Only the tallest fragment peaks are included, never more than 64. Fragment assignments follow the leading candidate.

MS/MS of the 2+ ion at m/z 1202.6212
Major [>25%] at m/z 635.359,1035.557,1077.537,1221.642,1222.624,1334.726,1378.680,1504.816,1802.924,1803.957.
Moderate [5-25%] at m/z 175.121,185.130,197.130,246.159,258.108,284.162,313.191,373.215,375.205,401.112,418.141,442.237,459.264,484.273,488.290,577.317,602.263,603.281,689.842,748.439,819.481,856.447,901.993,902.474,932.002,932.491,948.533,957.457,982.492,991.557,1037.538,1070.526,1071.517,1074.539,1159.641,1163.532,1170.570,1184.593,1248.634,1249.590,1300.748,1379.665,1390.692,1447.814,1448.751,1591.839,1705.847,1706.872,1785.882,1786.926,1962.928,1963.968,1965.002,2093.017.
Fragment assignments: 175.121 -> y1 +R; 246.159 -> y2 +A; 375.205 -> y3 +E; 488.290 -> y4 +L; 635.359 -> y5 +F; 748.439 -> y6 +I; 819.481 -> y7 +A; 948.533 -> y8 +E; 1035.557 -> y9 +S; 1221.642 -> y10 +W; 1334.726 -> y11 +L; 1447.814 -> y12 +I; 1504.816 -> y13 +G; 1591.839 -> y14 +S; 901.993 -> y16 2+ +PN; 185.130 -> b2 +AL; 313.191 -> b3 +Q; 442.237 -> b4 +E; 602.263 -> b5 +C[Carbamidomethyl]; 1070.526 -> b10; 1037.538 -> y18-H2O 2+; 418.141 -> int QEC[Carbamidomethyl]
Proposed peptide: ALQEC[Carbamidomethyl]PNSGILWSEAIFLEAR
Certainty: 99%
Mods: carbamidomethylation on C5 | Theoretical neutral mass: 2403.1893 Da | Matched intensity: 41% | Bond coverage: 18 of 20 | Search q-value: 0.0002 | Protein match: Pre-mRNA-processing factor 6 (PRPF6, O94906) | Location: 803-823 | Taxon: Homo sapiens | Precursor neutral mass: 2403.228 Da | Order not fixed by the main ion series: A1-L2, P6-N7

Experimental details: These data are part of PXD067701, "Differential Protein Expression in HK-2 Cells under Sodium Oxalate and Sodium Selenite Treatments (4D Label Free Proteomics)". The sample is from Homo sapiens. The sample: strain: HK-2; material: cells. Protein digestion was performed with trypsin. Recorded with HCD fragmentation (instrument: Q Exactive).